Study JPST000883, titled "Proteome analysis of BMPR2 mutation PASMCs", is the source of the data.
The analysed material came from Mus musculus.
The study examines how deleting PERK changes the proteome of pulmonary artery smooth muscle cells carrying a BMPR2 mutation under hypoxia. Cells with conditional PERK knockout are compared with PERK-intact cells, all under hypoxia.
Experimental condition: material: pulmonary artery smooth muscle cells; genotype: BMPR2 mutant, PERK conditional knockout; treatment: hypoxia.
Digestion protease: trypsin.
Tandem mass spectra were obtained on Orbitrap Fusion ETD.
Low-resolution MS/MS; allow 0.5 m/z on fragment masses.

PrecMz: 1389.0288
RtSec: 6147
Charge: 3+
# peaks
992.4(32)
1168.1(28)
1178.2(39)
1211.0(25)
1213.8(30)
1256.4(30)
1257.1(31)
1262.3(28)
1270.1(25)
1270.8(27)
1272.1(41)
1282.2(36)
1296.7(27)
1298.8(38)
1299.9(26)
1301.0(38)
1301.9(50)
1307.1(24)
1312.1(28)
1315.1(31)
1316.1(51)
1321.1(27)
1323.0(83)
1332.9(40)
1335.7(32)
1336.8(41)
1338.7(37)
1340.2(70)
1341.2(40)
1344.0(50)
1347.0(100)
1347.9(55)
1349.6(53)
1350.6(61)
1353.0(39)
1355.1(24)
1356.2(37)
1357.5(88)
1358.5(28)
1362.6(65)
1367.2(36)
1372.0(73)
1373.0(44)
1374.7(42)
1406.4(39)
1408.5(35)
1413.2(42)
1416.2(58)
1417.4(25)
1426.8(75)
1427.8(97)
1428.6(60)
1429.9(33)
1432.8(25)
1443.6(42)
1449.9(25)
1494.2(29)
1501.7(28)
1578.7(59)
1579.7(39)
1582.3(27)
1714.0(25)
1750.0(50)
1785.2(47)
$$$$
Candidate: QNLLQAAGNVGQASGELLQQIGESDTDPHFQDVLMQLAK via the M+1 peak (confidence 0.50); none of these (confidence 0.50)
Measured neutral mass: 4164.065 Da (M+1 peak)
Fragment assignments:
y22²⁺: 1257.1
b26²⁺: 1312.1
y12: 1426.8
y29²⁺: 1578.7